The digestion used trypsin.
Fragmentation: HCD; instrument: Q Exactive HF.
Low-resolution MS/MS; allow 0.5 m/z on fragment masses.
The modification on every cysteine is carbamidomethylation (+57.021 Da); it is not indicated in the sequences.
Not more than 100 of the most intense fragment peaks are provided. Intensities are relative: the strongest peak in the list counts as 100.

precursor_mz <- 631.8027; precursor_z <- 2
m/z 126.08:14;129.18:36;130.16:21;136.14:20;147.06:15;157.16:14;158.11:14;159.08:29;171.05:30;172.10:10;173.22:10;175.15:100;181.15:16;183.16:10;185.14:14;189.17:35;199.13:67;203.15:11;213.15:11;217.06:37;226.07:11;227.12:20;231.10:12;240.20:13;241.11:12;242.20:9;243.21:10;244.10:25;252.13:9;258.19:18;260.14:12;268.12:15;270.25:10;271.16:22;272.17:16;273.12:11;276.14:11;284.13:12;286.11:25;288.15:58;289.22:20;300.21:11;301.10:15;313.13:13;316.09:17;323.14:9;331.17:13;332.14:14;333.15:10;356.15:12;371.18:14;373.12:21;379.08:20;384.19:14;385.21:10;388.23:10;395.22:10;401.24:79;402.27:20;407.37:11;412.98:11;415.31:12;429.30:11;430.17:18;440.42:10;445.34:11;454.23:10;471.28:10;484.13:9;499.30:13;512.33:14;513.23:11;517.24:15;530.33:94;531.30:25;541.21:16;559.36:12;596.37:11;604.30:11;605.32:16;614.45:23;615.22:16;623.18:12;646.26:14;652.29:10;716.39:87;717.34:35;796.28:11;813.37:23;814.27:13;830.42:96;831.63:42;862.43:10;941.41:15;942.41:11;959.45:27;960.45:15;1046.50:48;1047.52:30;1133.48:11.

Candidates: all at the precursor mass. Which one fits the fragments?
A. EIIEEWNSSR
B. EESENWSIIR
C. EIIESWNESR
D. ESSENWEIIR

Answer: D
b and y ions matched in the spectrum: 6 for A, 6 for B, 5 for C and 12 for D.

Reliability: confident, 99%
Marked peaks: 175.15 -> y1, 288.15 -> y2, 401.24 -> y3, 530.33 -> y4, 716.39 -> y5, 830.42 -> y6, 959.45 -> y7, 1046.50 -> y8, 1133.48 -> y9, 217.06 -> b2, 271.16 -> y2-NH3, 384.19 -> y3-NH3, 512.33 -> y4-H2O, 813.37 -> y6-NH3, 199.13 -> b2-H2O, 286.11 -> b3-H2O, 189.17 -> a2, 276.14 -> a3, 159.08 -> imm. W, 402.27 -> y3 iso1, 531.30 -> y4 iso1, 717.34 -> y5 iso1, 814.27 -> y6-NH3 iso1, 960.45 -> y7 iso1, 1047.52 -> y8 iso1